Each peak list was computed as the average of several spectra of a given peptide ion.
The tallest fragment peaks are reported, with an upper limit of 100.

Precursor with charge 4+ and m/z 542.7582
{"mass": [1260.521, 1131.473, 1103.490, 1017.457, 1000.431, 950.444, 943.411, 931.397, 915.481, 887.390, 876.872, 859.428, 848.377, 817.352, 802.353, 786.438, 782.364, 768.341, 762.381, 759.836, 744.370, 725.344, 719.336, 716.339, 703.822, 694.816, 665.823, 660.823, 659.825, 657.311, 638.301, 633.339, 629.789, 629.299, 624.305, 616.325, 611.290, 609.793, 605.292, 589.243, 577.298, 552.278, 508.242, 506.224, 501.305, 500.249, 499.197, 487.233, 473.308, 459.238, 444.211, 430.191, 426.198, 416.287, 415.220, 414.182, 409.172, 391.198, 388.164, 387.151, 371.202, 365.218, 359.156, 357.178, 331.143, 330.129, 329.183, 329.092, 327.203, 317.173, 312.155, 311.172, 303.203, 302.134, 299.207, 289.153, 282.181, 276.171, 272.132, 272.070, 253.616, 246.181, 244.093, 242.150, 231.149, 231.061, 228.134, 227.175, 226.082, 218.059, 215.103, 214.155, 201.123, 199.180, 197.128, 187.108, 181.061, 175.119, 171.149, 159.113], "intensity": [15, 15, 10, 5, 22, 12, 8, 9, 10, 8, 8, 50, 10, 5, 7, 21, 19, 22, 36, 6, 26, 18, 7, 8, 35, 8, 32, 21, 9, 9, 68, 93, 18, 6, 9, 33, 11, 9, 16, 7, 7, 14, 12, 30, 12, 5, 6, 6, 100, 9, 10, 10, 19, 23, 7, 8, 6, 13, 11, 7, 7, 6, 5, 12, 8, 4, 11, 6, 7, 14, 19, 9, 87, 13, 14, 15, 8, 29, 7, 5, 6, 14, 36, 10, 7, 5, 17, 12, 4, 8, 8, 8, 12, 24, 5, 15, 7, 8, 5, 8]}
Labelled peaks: y5 at 473.308, y6 at 633.339, y3 at 303.203, b11²⁺ at 638.301, y7 at 762.381, int. NE at 244.093, b12²⁺ at 703.822, b4 at 506.224, b2 at 276.171, y7-H2O at 744.370, y4 at 416.287, b13²⁺ at 768.341, y12²⁺ at 660.823, y14²⁺ at 782.364, y13²⁺ at 725.344, b11-NH3²⁺ at 629.789, int. GIG at 228.134, b5 at 605.292, int. DV-CO at 187.108, y6²⁺ at 317.173, y2 at 246.181, b9²⁺ at 552.278, b3 at 391.198, y9 at 950.444, int. C[Carbamidomethyl]GIG at 388.164, y11²⁺ at 611.290, b7 at 848.377, b10²⁺ at 609.793, int. DV at 215.103, b12-H2O²⁺ at 694.816, int. C[Carbamidomethyl]GI at 331.143, b15²⁺ at 876.872, y13-H2O²⁺ at 716.339, int. C[Carbamidomethyl]G at 218.059, int. RN[Deamidated] at 272.132, int. VRN[Deamidated] at 371.202, b6 at 719.336, int. GIGV at 327.203, a5 at 577.298, b11-H2O²⁺ at 629.299, b4²⁺ at 253.616, b13-NH3²⁺ at 759.836, int. DD at 231.061, int. EVRN[Deamidated] at 500.249, int. KDD at 359.156, int. NE-H2O at 226.082, int. DDV at 330.129
Ranking:
1. FKDDVNEVRN[Deamidated]GMEC[Carbamidomethyl]GIGVK: 99%
Share of listed intensity explained: 60% | Backbone bonds with an ion: 16 of 18 | From protein: Translation initiation factor IF-2 (infB, P0A705) | Organism: Escherichia coli | Order not fixed by the main ion series: F1-K2, V18-K19

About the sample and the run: Species sampled: Escherichia coli. MS2 fragmentation method: HCD.